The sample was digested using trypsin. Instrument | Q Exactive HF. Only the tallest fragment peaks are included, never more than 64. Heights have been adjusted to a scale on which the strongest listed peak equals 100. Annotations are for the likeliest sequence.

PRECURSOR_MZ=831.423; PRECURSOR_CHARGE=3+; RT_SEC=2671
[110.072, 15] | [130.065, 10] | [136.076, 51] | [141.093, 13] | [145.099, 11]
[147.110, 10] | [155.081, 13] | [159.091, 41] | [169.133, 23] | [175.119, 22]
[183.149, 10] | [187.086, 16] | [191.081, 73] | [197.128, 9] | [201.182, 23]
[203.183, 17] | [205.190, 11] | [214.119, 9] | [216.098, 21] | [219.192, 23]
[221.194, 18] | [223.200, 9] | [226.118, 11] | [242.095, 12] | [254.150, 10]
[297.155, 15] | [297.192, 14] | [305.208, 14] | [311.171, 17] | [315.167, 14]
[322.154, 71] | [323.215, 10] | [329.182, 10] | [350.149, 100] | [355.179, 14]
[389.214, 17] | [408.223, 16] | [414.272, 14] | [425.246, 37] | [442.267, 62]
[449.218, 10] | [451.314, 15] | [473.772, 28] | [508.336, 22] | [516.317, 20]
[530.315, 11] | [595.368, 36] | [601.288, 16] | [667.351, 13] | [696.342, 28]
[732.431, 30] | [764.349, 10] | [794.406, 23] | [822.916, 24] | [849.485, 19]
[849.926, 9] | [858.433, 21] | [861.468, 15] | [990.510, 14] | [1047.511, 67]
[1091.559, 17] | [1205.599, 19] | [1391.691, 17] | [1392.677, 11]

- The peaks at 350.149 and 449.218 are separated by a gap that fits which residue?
  The residue matching the gap of 99.069 is valine (V), residue mass 99.068.

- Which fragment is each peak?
  - 451.31: y1
- 508.34: y2
- 595.37: y3
- 732.43: y4
- 861.47: y5
- 990.51: y6
- 1091.56: y7
- 1205.60: y8
- 1391.69: y9
- 696.34: y9++
- 794.41: y11++
- 822.92: y12++
- 858.43: y13++
- 350.15: b2
- 449.22: b3
- 849.93: y13-NH3++
- 322.15: a2
- 155.08: internal GP
- 169.13: internal PV-CO
- 197.13: internal PV
- 214.12: internal VN
- 216.10: internal NT
- 226.12: internal AGP
- 254.15: internal GPV
- 297.16: internal VNT-H2O
- 311.17: internal NTI-H2O
- 315.17: internal VNT
- 329.18: internal NTI
- 110.07: H immonium
- 136.08: Y immonium
- 159.09: W immonium

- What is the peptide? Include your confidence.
  YWVNTIAGPVWNTEEHSGK(itraq8)
Estimated probability: 0.99
Runners-up: -

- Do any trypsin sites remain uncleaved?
  No missed cleavages.

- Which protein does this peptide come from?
  Protein containing Polysaccharide lyase family 8, central (C7M84_023749, A0A3R7QLT7), residues 150 to 168.

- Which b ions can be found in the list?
  b2 and b3.